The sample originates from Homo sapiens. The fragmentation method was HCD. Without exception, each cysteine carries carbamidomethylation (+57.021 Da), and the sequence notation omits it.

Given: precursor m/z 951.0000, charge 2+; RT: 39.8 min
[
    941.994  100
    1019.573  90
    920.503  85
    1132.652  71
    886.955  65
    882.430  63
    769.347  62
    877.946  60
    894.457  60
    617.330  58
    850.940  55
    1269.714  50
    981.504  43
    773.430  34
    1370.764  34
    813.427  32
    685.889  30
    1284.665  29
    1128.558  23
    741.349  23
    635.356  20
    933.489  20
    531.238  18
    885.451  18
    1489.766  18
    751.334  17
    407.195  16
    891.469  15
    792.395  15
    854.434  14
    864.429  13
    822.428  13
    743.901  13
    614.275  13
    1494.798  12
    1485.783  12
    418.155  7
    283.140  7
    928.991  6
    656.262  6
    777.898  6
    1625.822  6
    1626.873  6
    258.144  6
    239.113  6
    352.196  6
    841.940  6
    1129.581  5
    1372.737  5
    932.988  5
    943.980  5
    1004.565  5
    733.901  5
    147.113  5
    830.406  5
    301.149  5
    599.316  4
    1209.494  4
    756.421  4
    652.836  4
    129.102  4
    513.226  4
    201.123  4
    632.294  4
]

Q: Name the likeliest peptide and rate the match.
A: ISGGTDTHLVFRPLMEK 99%

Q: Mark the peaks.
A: y1 147.11; y3 407.20; y5 617.33; y6 773.43; y7 920.50; y8 1019.57; y9 1132.65; y10 1269.71; y10++ 635.36; y11 1370.76; y11++ 685.89; y12 1485.78; y14++ 822.43; y15++ 850.94; y16++ 894.46; b2 201.12; b3 258.14; b6 531.24; b7 632.29; b8 769.35; b9 882.43; b10 981.50; b11 1128.56; b12 1284.67; b14 1494.80; b15 1625.82; b15++ 813.43; b16++ 877.95; y1-H2O 129.10; y5-H2O 599.32; y15-H2O++ 841.94; y16-H2O++ 885.45; b6-H2O 513.23; b7-H2O 614.28; b8-H2O 751.33; b9-H2O 864.43; a8 741.35; a9 854.43; precursor-H2O++ 941.99; int. TH 239.11; int. THL 352.20

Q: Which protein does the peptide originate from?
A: U3 small nucleolar RNA-associated protein 4 homolog (UTP4, Q969X6), residues 301 to 317.

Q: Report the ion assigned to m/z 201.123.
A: m/z 201.123 is identified as b2, representing the first 2 residues (IS), charge 1+.